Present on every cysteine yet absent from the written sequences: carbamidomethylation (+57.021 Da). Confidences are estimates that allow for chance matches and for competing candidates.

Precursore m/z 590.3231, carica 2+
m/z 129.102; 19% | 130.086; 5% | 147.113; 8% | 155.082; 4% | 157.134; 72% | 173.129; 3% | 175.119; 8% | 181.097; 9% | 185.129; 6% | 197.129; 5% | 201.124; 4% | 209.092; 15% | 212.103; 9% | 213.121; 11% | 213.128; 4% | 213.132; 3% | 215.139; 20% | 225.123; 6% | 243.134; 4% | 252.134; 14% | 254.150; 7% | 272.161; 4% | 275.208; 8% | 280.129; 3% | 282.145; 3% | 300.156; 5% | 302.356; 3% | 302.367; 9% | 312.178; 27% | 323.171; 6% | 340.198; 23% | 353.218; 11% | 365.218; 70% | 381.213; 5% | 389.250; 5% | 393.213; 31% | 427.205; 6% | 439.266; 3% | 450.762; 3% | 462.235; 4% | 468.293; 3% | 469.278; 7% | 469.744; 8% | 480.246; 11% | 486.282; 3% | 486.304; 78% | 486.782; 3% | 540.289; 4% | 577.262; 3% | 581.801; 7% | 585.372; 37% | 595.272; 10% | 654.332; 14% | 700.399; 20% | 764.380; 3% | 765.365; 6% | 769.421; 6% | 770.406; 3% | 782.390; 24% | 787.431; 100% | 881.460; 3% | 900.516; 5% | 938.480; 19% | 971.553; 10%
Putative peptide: [Gln->pyro-Glu]-QPAISDVPNKK
Match confidence: 0.99
Modified residues: cyclisation to pyroglutamate on the N-terminus
Molecular formula: C52H86N14O17
Error: +1.8 ppm
Share of listed intensity explained: 74%
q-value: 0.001
Precursor neutral mass: 1178.632 Da
Peak labels: y7 = 787.431; y4 = 486.304; internal AI-CO = 157.134; a4 = 365.218; y5 = 585.372; b4 = 393.213; internal PNK = 340.198; y6 = 700.399; y1-H2O = 129.102; b2 = 209.092; a3 = 252.134; b5 = 480.246; b6 = 595.272; y9 = 971.553; a2 = 181.097; internal PN = 212.103; y1 = 147.113; y2 = 275.208; y4-NH3 = 469.278; internal AIS-H2O = 254.150; y7-H2O = 769.421; internal AI = 185.129; internal VP = 197.129; y1-NH3 = 130.086; y3 = 389.250; y8 = 900.516; internal IS = 201.124; internal AIS = 272.161; b5-H2O = 462.235; b6-H2O = 577.262; y9^2+ isotope = 486.782; y4-H2O = 468.293; internal VPNK = 439.266; y7-NH3 = 770.406; y8^2+ = 450.762; internal IS-CO = 173.129; y9^2+ = 486.282; b3 = 280.129

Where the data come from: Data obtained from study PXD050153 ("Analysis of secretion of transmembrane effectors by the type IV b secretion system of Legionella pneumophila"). Sample source (organism): Legionella pneumophila. Digestion of the proteins employed trypsin. Acquired on Q Exactive with HCD.